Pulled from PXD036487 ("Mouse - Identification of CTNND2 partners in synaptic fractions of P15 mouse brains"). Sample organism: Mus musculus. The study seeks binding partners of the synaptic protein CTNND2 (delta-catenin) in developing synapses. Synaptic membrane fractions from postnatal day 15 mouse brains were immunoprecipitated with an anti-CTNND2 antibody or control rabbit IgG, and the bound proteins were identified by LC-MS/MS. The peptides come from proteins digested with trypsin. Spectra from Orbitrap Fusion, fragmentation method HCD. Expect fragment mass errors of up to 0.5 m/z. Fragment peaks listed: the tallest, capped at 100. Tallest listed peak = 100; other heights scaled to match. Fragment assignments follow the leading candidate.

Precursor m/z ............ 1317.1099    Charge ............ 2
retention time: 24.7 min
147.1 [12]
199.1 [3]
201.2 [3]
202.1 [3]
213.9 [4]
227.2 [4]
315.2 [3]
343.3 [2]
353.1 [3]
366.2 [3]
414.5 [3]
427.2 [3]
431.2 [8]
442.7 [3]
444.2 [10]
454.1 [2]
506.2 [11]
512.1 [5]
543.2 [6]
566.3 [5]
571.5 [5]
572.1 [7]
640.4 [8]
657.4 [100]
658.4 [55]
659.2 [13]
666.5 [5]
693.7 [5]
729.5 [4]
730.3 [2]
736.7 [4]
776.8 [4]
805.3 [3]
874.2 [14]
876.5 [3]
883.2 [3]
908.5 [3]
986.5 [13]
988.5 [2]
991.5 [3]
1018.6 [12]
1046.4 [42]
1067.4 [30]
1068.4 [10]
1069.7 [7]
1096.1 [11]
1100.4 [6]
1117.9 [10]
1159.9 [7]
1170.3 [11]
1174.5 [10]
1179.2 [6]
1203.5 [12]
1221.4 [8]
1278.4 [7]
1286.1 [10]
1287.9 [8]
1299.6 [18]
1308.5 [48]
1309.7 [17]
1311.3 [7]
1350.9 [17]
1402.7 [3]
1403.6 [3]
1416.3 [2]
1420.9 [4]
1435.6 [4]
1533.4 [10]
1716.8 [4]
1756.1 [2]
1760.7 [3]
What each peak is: 147.1 y1 +K; 506.2 y4 +TEE; 874.2 y8; 1203.5 y11 +SNQ; 1046.4 y20 2+; 201.2 b2 +AE; 315.2 b3 +N; 444.2 b4 +E; 543.2 b5 +V; 640.4 b6 +P; 1069.7 b11; 427.2 b4-NH3; 1308.5 prec-H2O 2+
Match: AENEVPSPASSHHSSNQPASLTEEK
Est. probability: 90%
Modified residues: none
Formula: C108H169N33O44
Error: +1.9 ppm
Backbone bonds with an ion: 10 of 24
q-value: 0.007
Measured neutral mass: 2632.205 Da
Residues the ladder does not order: A1-E2, S7-S11, H12-S14, S15-Q17, P18-L21, T22-E24